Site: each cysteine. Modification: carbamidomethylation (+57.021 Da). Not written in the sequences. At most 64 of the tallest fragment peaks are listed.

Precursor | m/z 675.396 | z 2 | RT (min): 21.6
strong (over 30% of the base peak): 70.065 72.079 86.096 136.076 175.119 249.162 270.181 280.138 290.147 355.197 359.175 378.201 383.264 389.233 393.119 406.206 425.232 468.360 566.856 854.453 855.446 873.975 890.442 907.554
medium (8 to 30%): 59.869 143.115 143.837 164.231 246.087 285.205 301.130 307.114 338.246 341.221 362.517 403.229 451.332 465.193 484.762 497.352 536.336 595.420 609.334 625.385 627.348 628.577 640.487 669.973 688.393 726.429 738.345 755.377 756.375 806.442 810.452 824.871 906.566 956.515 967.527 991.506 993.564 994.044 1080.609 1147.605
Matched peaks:
  175.119 y1
  290.147 y2
  403.229 y3
  755.377 y6
  378.201 y6^2+
  854.453 y7
  967.527 y8
  1080.609 y9
  270.181 b3
  383.264 b4
  595.420 b6
  738.345 y6-17
  72.079 immonium V
  86.096 immonium L/I
Sequence: GLVLLVQSHLDR
Confidence: 99%
Other candidates: none close
Mods: none; Chemical formula: C60H104N18O17; Intensity explained: 32%; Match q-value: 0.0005; Order not shown by the fragments: G1-V3, Q7-H9

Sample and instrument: Sampled organism(s): Equus caballus. Experimental condition: material: spermatozoa; method: reversed-phase UHPLC, positive ESI, Q-TOF, auto MS/MS, label-free. Enzymatic digestion was performed using trypsin. Fragmentation mode: CID.